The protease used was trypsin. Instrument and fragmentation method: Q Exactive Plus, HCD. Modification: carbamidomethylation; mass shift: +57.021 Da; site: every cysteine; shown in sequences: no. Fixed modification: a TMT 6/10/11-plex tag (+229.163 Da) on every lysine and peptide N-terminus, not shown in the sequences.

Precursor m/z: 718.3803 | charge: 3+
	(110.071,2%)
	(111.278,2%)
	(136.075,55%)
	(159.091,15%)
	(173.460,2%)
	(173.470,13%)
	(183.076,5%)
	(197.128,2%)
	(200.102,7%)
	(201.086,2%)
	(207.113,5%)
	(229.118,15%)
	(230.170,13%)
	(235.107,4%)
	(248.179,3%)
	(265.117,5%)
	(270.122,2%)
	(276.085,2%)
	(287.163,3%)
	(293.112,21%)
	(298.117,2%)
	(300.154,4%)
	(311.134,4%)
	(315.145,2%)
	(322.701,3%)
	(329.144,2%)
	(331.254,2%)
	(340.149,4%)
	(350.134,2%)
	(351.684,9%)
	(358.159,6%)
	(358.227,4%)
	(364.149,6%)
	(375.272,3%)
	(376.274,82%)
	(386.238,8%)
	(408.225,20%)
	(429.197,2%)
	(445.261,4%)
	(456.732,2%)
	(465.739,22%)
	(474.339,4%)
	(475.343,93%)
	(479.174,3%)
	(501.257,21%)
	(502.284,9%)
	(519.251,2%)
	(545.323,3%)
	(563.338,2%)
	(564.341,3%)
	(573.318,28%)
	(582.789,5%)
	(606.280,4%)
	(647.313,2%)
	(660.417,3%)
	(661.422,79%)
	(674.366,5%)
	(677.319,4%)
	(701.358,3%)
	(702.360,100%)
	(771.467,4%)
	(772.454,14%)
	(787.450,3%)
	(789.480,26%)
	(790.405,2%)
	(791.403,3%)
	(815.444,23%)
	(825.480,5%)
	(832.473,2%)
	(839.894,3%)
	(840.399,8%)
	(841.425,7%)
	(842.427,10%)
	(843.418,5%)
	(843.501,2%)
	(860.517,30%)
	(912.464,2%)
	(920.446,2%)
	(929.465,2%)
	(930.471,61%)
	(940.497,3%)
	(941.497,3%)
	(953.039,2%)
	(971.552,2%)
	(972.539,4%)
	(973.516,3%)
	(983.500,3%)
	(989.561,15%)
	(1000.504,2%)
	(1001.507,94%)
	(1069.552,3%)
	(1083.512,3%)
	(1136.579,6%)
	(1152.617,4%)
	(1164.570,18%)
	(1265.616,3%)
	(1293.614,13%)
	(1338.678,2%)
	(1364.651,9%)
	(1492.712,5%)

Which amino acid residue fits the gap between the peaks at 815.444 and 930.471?
The interval measures 115.027 and matches aspartate (D), residue mass 115.027.

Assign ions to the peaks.
136.08 imm Y; 159.09 imm W; 183.08 internal AE-H2O; 200.10 internal AQ; 201.09 internal AE; 207.11 internal AY-CO; 229.12 internal ID; 230.17 tag ion; 235.11 internal AY; 265.12 internal YE-CO; 293.11 internal YE; 300.15 internal IDA; 311.13 internal EAQ-H2O; 315.15 internal QW; 322.70 y3-NH3++; 329.14 internal EAQ; 340.15 internal EID-H2O; 350.13 internal DAY; 358.16 internal EID; 358.23 b2; 364.15 internal AYE; 376.27 y1; 429.20 internal AEID; 445.26 b3; 475.34 y2; 479.17 internal DAYE; 502.28 b4; 545.32 a5; 573.32 b5; 661.42 y3; 674.37 a6; 702.36 b6; 771.47 y4-H2O; 772.45 y4-NH3; 787.45 a7; 789.48 y4; 815.44 b7; 860.52 y5; 912.46 b8-H2O; 930.47 b8; 971.55 y6-H2O; 972.54 y6-NH3; 973.52 a9; 983.50 b9-H2O; 989.56 y6; 1001.51 b9; 1136.58 a10; 1152.62 y7; 1164.57 b10; 1265.62 a11; 1293.61 b11; 1338.68 y9; 1364.65 b12; 1492.71 b13

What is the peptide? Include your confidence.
{"GASGAEIDAYEAQWVK": "confident"}
Likely interfering peptide: YAVYDVQYELASGEGTR (3+, m/z 717.36): 519.25 y5; 563.34 b3; 606.28 y6; 677.32 y7; 790.41 y8; 841.43 b5; 940.50 b6